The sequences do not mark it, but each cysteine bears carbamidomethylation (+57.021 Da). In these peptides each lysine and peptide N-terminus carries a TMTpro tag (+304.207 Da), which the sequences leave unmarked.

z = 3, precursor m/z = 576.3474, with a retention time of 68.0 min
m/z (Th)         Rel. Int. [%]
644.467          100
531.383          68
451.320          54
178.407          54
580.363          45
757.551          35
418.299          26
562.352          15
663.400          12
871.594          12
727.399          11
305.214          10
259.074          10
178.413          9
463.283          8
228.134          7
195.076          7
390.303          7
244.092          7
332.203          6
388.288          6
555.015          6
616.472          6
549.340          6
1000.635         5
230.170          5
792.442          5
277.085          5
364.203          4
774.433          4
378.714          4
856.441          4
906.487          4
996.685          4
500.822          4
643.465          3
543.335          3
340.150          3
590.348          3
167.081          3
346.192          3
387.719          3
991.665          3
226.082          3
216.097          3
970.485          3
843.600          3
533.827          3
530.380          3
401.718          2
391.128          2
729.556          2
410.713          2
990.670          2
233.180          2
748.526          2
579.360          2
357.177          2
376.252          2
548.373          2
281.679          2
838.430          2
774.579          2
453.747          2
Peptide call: ILLLNEM[Oxidation]EK
Confidence: 0.99
Next best: none close
Mods: oxidation on M7
Molecular formula: C65[13C]14H137N13[15N]4O22S
Calculated mass: 1726.0196 Da
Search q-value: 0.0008
Source protein: Glycogen debranching enzyme (AGL, P35573)
Position in protein: 9-17
Protein's organism: Homo sapiens
Precursor neutral mass: 1726.020 Da
Peak assignments: NE-CO internal = 216.10, NE-H2O internal = 226.08, LN internal = 228.13, NE internal = 244.09, EM[Oxidation]-H2O internal = 259.07, EM[Oxidation] internal = 277.09, y2-H2O^2+ = 281.68, cleaved tag = 305.21, y3-CH4SO^2+ = 332.20, LNE internal = 357.18, y3^2+ = 364.20, a1 = 390.30, NEM[Oxidation] internal = 391.13, b1 = 418.30, y1 = 451.32, b2 = 531.38, precursor-CH4SO^3+ = 555.02, y2-H2O = 562.35, y2 = 580.36, a3 = 616.47, b3 = 644.47, y3-CH4SO = 663.40, y3 = 727.40, a4 = 729.56, b4 = 757.55, y4-CH4SO = 792.44, y4-H2O = 838.43, a5 = 843.60, y4 = 856.44, b5 = 871.59, y5-CH4SO = 906.49, y5 = 970.49, b6 = 1000.64

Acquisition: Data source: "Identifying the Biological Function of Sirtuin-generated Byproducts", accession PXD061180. The sample was obtained from Homo sapiens. Sample details: strain: HCT116; material: cell lysate; extract: soluble fraction after 48-58 °C heat gradient; multiplexed treatments: water control, O-acetyl-ADP-ribose, ADP-ribose, nicotinamide, NAD, AMP (1 mM each). Peptides were generated by digestion with trypsin. Fragment spectra were generated by HCD and measured on Orbitrap Fusion Lumos.